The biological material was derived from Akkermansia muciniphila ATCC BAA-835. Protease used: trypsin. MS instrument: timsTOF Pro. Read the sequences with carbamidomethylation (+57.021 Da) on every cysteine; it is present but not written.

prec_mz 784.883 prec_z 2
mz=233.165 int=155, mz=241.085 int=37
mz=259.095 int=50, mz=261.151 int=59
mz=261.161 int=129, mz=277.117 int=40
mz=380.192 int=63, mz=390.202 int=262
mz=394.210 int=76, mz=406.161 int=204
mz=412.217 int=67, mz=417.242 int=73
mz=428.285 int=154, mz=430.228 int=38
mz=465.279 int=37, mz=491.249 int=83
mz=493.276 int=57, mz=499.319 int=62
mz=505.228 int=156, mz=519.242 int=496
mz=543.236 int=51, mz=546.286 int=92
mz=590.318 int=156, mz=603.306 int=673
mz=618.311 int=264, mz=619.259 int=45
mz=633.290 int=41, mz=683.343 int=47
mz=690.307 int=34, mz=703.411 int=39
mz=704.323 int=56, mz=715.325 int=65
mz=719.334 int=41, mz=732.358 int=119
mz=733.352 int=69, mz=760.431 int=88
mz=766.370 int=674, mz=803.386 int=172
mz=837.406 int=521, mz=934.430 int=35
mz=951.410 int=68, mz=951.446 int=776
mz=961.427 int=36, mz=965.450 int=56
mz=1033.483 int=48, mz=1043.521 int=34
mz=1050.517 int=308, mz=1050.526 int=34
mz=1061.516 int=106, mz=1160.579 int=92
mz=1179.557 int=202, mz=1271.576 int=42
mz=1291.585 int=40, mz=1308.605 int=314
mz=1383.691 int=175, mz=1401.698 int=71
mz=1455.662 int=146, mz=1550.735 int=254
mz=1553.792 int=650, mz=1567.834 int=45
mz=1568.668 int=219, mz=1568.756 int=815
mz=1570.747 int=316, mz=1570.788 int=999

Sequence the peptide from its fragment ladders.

Precursor: m/z 784.883; charge: 2+; neutral mass: 1567.751 Da.

Start at 19.018 (water plus a proton) and follow the y series from the C-terminus:
y(n) 417.242: +398.224 = a gap, not read here
y(n) 546.286: +129.044 = E
y(n) 603.306: +57.020 = G
y(n) 766.370: +163.064 = Y
y(n) 837.406: +71.036 = A
y(n) 951.446: +114.040 = N
y(n) 1050.517: +99.071 = V
y(n) 1179.557: +129.040 = E
y(n) 1308.605: +129.048 = E
y(n) 1455.662: +147.057 = F
The gap from the last y ion to the whole peptide (MH+) is 113.10, which corresponds to L/I

The b-ion series, read from the N-terminus, with a start of 1.007 (one proton):
b2 261.161: +260.154 = a gap that may be F + L/I (this step gives no order)
b3 390.202: +129.041 = E
b4 519.242: +129.040 = E
b5 618.311: +99.069 = V
b6 732.358: +114.047 = N
b7 803.386: +71.028 = A

These singly charged ions give only part of the sequence: LFEEVNAYGE<398.224>. Read L as L or I.

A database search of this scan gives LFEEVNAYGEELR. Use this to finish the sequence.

ELR accounts for the 398.224 gap (calc. 398.228).
Calculated mass 1567.752 Da; observed 1567.751 Da.

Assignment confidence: 0.99
Fragment assignments: 233.165 a2; 261.161 b2; 277.117 internal FE; 390.202 b3; 406.161 internal FEE; 417.242 y3; 491.249 a4; 505.228 internal FEEV; 519.242 b4; 546.286 y4; 590.318 a5; 603.306 y5; 618.311 b5; 715.325 b6-NH3; 719.334 y12-H2O++; 732.358 b6; 766.370 y6; 803.386 b7; 837.406 y7; 934.430 y8-NH3; 951.446 y8; 1033.483 y9-NH3; 1050.517 y9; 1179.557 y10; 1291.585 y11-NH3; 1308.605 y11; 1455.662 y12; 1568.756 precursor